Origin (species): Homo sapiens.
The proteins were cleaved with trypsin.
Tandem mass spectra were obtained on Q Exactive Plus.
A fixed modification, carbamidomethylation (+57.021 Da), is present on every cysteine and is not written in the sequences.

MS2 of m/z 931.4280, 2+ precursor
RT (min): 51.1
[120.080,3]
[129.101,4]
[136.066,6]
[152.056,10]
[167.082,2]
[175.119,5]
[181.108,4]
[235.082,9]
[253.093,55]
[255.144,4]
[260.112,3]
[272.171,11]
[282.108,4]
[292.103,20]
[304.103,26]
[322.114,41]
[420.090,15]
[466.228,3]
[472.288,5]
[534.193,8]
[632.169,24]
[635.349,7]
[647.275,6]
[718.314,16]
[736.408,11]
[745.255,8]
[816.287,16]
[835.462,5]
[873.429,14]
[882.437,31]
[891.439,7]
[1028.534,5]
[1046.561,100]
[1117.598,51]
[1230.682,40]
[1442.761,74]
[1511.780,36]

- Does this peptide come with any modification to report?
  Yes, namely phosphorylation on S3.

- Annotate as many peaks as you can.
  175.119 y1 | 235.082 b2-H2O | 253.093 b2 | 255.144 y2-NH3 | 272.171 y2 | 322.114 b3-H3PO4 | 420.090 b3 | 472.288 y4 | 534.193 b5-H3PO4 | 632.169 b5 | 635.349 y5 | 647.275 b6-H3PO4 | 718.314 b7-H3PO4 | 745.255 b6 | 816.287 b7 | 835.462 y7 | 882.437 precursor-H3PO4++ | 1046.561 y9 | 1117.598 y10 | 1230.682 y11 | 1442.761 y13 | 1511.780 y14-H3PO4

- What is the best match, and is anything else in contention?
  1. HDS(+79.97)PDLAPNVTYSLPR (secure)

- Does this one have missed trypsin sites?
  No site was missed.

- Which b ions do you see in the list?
  b2, b3, b5, b6 and b7.